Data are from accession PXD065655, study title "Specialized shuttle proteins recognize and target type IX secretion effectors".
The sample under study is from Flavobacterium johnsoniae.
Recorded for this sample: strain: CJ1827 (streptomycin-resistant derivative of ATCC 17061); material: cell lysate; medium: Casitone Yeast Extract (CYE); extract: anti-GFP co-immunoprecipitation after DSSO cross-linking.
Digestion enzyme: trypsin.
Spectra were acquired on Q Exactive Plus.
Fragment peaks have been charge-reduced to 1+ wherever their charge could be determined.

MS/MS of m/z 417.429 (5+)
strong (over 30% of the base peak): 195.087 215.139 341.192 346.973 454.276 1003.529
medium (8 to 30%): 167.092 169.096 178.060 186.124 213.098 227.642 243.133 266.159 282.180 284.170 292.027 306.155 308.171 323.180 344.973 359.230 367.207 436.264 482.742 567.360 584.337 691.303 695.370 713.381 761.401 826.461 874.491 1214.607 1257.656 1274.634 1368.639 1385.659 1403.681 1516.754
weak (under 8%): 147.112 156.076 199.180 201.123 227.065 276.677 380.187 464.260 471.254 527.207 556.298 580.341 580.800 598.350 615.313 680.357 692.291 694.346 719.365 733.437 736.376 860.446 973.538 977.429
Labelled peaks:
147.11: y1
227.64: y4(2+)
266.16: y2-H2O
284.17: y2
308.17: internal-LGH
323.18: y3-H2O
341.19: y3
436.26: y4-H2O
454.28: y4
482.74: y9-H2O(2+)
567.36: y5
580.34: b5-H2O
598.35: b5
826.46: b7
973.54: b8
1257.66: y11
1516.75: b13
Candidates, best first:
1. [+57.0215]-IELKGIDFKEDGNILGHK	45%
2. IELK[+57.0215]GIDFKEDGNILGHK	20%
3. IELKGID[+57.0215]FKEDGNILGHK	5%
These differ only in where the modification sits.